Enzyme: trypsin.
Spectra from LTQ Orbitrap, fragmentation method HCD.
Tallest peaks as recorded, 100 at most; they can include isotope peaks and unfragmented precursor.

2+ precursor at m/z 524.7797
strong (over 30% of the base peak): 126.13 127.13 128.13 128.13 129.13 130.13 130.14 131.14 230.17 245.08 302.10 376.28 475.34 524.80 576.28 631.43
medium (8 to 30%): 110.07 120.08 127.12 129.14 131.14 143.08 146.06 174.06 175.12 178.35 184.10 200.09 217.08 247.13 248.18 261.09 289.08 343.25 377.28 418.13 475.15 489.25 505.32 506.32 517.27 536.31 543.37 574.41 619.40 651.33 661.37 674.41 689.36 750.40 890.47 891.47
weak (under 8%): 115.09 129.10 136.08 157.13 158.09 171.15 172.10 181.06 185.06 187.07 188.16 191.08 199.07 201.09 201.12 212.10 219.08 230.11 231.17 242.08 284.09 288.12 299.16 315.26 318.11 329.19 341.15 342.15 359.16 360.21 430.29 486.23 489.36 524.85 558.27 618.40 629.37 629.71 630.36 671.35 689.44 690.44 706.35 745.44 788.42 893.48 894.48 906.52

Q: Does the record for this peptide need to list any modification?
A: Yes - acetylation on the N-terminus and a TMT 6/10/11-plex tag on K7.

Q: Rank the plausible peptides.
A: {"[+42.0106]-MDEGVVK[+229.1629]": "99%"}

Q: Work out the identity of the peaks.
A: 126.13 reporter | 127.12 reporter | 127.13 reporter | 128.13 reporter | 128.13 reporter | 129.13 reporter | 129.14 reporter | 130.13 reporter | 130.14 reporter | 131.14 reporter | 131.14 reporter | 146.06 a(1) | 174.06 b(1) | 230.17 cleaved tag | 231.17 cleaved tag+i | 261.09 a(2) | 284.09 int. DEG-H2O | 289.08 b(2) | 302.10 int. DEG | 376.28 y(1) | 377.28 y(1)+i | 418.13 b(3) | 475.15 b(4) | 475.34 y(2) | 574.41 y(3) | 631.43 y(4)
Probable co-eluting peptide: [+229.1629]-ISIMAER (2+, m/z 524.80): 175.12 y(1) | 430.29 b(2) | 543.37 b(3) | 674.41 b(4) | 706.35 y(6) | 745.44 b(5)